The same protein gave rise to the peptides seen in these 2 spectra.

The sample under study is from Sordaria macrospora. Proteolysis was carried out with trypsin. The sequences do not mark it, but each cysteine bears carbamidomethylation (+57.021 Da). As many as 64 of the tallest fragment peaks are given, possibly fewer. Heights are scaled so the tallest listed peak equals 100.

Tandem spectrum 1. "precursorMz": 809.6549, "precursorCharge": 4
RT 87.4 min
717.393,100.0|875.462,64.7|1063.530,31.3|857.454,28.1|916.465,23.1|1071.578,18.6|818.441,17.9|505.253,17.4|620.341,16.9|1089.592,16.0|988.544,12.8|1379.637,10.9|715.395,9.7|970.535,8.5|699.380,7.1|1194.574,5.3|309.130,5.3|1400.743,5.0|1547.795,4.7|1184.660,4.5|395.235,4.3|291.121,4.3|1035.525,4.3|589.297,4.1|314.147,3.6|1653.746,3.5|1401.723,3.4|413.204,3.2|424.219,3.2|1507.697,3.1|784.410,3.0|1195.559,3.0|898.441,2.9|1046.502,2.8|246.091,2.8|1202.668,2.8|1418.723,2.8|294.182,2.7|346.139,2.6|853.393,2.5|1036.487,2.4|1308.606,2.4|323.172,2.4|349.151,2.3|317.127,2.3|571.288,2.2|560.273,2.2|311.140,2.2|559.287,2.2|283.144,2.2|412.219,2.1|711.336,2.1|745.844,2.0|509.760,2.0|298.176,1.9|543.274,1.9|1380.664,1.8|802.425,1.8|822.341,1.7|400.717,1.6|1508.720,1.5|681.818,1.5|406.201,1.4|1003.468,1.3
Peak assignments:
ion	m/z
y2 +FK	294.182
y3 +T	395.235
y5 +PQ	620.341
y6 +P	717.393
y7 +T	818.441
y8 +G	875.462
y9 +L	988.544
y10 +T	1089.592
y11 +I	1202.668
b3 +GNH	309.130
b5 +PV	505.253
b7 +PI	715.395
b8 +S	802.425
b9 +N	916.465
b10 +F	1063.530
b11 +M	1194.574
b12 +N	1308.606
b13 +A	1379.637
b14 +Q	1507.697
y6-H2O	699.380
y7-H2O++	400.717
y8-H2O	857.454
y9-H2O	970.535
y10-H2O	1071.578
y11-H2O	1184.660
y13-H2O	1400.743
y13-NH3	1401.723
y14-H2O	1547.795
b3-H2O	291.121
b8-H2O	784.410
b9-H2O	898.441
b10-NH3	1046.502
b13-NH3++	681.818
b14-NH3++	745.844
b15-NH3	1653.746
int MN	246.091
int YF-CO	283.144
int PIS	298.176
int YF	311.140
int NAQ	314.147
int MNA	317.127
int PPQ	323.172
int SNF	349.151
int PISN	412.219
int TPPQ	424.219
int PISNF	559.287
int PPQTF	571.288
Peptide: GNHPVPISNFMNAQYFSEITLGTPPQTFK
Estimated probability: 0.99

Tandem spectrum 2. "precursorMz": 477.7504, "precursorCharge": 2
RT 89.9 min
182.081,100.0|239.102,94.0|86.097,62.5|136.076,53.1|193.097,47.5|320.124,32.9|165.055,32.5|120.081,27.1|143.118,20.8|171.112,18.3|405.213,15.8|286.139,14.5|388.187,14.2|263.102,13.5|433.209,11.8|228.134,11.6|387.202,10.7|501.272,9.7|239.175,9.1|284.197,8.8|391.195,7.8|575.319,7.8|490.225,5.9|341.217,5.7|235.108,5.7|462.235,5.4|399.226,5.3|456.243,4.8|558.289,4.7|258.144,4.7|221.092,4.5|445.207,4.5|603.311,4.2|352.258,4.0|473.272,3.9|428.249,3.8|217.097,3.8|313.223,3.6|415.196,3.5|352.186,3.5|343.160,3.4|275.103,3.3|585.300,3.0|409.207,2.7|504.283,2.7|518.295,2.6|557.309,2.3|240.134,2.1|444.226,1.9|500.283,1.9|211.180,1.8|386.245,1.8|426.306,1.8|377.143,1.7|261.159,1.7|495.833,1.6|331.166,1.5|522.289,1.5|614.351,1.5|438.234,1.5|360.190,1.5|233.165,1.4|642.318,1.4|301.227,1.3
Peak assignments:
ion	m/z
y1 +Y	182.081
y2 +G	239.102
y3 +L	352.186
y4 +G	409.207
y5 +L	522.289
b2 +FD	263.102
b3 +G	320.124
b4 +I	433.209
b6 +LG	603.311
y2-H2O	221.092
y4-H2O	391.195
b4-H2O	415.196
b6-H2O	585.300
a2	235.108
a4	405.213
a6	575.319
int GI-CO	143.118
int GI	171.112
int GLG	228.134
int GIL	284.197
int DGI	286.139
int GILG	341.217
int DGIL	399.226
imm(L/I)	86.097
imm(F)	120.081
imm(Y)	136.076
Peptide: FDGILGLGY
Estimated probability: 0.99

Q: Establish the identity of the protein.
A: Peptidase A1 domain-containing protein (SMACR_03712, A0A8S8ZYK3).

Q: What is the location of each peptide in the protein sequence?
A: GNHPVPISNFMNAQYFSEITLGTPPQTFK (71-99), FDGILGLGY (188-196).

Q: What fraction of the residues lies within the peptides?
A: 38 of 396 amino acid residues (10%).